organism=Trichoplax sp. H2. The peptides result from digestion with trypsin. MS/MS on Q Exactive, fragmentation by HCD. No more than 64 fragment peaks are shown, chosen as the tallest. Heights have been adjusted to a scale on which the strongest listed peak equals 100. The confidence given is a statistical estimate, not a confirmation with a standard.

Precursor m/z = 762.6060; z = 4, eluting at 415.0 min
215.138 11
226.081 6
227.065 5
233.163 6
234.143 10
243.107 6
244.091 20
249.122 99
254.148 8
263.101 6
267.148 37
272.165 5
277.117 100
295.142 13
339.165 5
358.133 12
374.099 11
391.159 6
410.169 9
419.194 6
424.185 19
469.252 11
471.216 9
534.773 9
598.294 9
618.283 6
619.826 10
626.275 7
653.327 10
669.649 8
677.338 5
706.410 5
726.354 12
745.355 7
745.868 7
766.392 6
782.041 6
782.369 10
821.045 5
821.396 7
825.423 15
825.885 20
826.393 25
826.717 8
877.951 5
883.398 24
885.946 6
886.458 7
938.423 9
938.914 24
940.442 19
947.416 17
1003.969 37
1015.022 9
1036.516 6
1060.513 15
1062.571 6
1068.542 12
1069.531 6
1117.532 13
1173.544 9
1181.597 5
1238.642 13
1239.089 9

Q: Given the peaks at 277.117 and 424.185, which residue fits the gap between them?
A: It works out to 147.068, which fits phenylalanine (F) (residue mass 147.068).

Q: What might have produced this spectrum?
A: FEFFDQNLLQDC(+57.02)HDGIKDVQEFFR
Match probability: 99%

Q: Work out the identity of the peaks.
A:
277.117 → b2
249.122 → a2
1003.969 → y16²⁺
267.148 → internal FF-CO
826.393 → y20³⁺
938.914 → y15-NH3²⁺
883.398 → y14²⁺
825.885 → y13²⁺
244.091 → internal DQ
424.185 → b3
940.442 → y7
947.416 → y15²⁺
1060.513 → y17²⁺
825.423 → y6
1117.532 → y18²⁺
295.142 → internal FF
1238.642 → y10
358.133 → internal DQN
726.354 → y5
1068.542 → y8
469.252 → y3
619.826 → y10²⁺
598.294 → y4
938.423 → y15-H2O²⁺
534.773 → y8²⁺
471.216 → internal DQNL
410.169 → internal FFD
669.649 → y16³⁺
745.868 → y12²⁺
745.355 → y18³⁺
391.159 → internal FDQ
263.101 → internal FD
243.107 → internal QN
677.338 → y11²⁺

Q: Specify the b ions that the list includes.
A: b2 and b3.

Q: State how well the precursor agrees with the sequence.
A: Theoretical m/z = 762.6053, thus error = +1.0 ppm.